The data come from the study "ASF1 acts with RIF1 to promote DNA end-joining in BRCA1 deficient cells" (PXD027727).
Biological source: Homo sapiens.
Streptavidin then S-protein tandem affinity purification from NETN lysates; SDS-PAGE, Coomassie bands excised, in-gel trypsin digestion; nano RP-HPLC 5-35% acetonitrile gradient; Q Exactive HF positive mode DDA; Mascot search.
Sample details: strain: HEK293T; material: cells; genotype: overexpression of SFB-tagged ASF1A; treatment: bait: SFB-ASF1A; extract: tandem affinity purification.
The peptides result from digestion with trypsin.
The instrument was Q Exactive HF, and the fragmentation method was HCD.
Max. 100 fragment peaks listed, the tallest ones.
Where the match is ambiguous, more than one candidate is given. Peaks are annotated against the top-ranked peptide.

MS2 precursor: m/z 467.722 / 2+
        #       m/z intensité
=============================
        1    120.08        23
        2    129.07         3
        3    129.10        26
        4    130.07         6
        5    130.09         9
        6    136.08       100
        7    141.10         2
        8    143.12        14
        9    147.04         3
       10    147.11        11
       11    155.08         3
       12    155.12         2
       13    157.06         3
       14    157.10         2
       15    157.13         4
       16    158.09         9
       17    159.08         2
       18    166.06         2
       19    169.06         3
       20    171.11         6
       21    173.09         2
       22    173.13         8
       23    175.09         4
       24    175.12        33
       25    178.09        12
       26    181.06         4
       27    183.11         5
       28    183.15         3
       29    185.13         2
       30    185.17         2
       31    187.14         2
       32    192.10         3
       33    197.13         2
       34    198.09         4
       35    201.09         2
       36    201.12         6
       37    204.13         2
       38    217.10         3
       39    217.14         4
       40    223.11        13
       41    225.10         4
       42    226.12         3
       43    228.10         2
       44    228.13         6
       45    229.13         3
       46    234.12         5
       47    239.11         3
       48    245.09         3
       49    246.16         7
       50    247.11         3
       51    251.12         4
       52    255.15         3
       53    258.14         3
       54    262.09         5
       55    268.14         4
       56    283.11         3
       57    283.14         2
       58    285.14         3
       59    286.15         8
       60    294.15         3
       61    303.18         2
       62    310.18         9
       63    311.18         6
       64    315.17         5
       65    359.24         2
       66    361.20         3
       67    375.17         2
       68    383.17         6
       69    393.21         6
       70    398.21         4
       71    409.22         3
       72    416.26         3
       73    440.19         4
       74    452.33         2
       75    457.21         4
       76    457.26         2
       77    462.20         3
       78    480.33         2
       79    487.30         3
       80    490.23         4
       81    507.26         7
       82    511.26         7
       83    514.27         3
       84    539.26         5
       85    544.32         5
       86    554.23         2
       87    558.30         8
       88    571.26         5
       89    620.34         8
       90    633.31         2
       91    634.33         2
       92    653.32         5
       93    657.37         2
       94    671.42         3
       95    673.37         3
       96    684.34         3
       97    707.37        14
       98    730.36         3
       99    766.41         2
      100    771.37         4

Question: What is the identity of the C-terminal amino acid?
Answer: K (lysine).

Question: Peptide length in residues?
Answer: 7 residues.

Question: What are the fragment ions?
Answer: 136.08: immonium Y; 129.10: y1-H2O; 707.37: y6-CH4SO; 223.11: a2; 147.11: y1; 310.18: y2; 130.09: y1-NH3; 620.34: y5-CH4SO; 393.21: y3-CH4SO; 315.17: internal SLN; 571.26: y4; 457.21: y3; 440.19: y3-NH3; 771.37: y6; 684.34: y5; 462.20: internal SLNM(ox); 375.17: internal LNM(ox); 554.23: y4-NH3

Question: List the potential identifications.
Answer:
#1 YSLNM(ox)YK (confidence 99%)

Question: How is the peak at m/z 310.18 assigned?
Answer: m/z 310.18 = y2; the last 2 residues (YK), charge 1+.